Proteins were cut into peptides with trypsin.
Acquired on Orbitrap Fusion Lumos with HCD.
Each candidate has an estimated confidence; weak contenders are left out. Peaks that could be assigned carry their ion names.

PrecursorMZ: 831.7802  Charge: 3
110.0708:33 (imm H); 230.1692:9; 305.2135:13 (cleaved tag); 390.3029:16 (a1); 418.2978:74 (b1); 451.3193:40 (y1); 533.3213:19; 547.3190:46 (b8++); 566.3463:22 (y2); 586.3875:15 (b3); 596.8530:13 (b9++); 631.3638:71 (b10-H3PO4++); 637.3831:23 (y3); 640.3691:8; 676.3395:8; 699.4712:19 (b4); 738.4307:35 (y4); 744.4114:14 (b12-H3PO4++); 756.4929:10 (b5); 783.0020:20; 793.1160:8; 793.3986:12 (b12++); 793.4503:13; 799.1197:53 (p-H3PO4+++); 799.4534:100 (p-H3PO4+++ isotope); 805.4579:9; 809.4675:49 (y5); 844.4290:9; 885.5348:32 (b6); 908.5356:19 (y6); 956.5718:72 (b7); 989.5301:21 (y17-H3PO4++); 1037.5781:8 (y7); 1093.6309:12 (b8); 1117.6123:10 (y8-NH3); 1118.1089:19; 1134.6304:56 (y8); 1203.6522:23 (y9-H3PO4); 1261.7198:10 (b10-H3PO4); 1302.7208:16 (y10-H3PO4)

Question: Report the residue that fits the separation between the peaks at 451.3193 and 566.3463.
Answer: Subtraction gives 115.0270, which matches the residue mass of aspartate (D) (115.0269).

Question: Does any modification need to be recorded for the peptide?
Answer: Yes, the peptide carries a TMTpro tag on the N-terminus, phosphorylation on S10 and a TMTpro tag on K18.

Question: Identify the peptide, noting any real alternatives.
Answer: (+304.21)-LPALGEAHVS(+79.97)PEVATADK(+304.21) [very high, 99%]

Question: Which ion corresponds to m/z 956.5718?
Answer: That's b7 at m/z 956.5718, in other words the first 7 residues (LPALGEA), charge 1+.

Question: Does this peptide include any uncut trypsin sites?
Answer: No.

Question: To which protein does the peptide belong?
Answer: PHD and RING finger domain-containing protein 1 (PHRF1, Q9P1Y6), residues 1220 to 1237.

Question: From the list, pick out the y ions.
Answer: y1, y2, y3, y4, y5, y6, y7 and y8.